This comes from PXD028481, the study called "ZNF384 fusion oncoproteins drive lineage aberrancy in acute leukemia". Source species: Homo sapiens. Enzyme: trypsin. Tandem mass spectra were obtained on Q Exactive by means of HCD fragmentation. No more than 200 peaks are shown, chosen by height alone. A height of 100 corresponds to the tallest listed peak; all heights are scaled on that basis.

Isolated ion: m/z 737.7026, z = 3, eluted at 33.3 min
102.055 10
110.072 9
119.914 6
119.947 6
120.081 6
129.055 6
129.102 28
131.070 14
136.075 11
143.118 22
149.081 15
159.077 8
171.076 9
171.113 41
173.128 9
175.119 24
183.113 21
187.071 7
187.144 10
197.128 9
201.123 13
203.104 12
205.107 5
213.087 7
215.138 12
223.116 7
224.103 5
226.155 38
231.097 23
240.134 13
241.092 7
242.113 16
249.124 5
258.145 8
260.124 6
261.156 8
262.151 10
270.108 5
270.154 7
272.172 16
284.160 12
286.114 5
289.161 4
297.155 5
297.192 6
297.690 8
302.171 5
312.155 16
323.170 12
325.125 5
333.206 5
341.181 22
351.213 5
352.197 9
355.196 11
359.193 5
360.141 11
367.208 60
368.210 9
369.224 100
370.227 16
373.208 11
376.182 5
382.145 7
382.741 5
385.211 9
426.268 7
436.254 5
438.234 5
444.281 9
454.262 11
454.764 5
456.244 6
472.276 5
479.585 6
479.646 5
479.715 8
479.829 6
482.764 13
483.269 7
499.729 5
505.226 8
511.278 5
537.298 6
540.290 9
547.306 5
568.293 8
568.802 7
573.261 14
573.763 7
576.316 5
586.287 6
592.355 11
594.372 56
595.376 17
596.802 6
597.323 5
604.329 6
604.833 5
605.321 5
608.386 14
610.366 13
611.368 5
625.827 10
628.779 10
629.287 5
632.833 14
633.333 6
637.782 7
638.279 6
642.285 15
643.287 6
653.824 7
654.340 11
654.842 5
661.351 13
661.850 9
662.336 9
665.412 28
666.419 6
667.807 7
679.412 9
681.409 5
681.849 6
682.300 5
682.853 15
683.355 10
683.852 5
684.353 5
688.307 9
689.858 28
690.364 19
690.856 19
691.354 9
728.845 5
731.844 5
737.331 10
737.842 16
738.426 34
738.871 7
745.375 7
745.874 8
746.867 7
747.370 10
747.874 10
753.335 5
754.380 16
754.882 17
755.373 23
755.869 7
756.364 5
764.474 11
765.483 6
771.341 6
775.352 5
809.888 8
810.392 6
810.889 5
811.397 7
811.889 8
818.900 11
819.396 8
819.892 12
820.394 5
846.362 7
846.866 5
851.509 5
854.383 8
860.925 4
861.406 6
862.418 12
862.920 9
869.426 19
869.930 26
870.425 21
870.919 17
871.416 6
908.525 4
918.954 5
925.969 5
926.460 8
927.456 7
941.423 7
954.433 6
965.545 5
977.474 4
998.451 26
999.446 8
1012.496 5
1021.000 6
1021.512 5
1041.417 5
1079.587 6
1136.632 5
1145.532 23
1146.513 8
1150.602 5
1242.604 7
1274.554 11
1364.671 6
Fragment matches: none made
Proposed sequence: unknown
Observed mass: 2210.086 Da